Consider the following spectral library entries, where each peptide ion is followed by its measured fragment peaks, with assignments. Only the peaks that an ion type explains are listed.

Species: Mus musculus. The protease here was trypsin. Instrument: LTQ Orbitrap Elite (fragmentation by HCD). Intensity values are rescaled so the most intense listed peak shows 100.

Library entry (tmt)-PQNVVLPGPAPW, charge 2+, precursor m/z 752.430
155.0821	25	int. PG
159.0910	5	imm W
205.0970	13	y1
230.1703	47	intact tag
252.1351	19	int. PGP
302.1501	100	y2
323.1718	20	int. PGPA
427.2873	4	a2
455.2846	13	b2
569.3251	47	b3
624.3088	4	y6
640.3979	36	a4
668.3939	73	b4
739.4652	17	a5
750.4261	4	b5-NH3
767.4631	79	b5
852.5521	8	a6
863.5107	4	b6-NH3
880.5441	36	b6
1034.6260	6	b8
Probability correct: 99%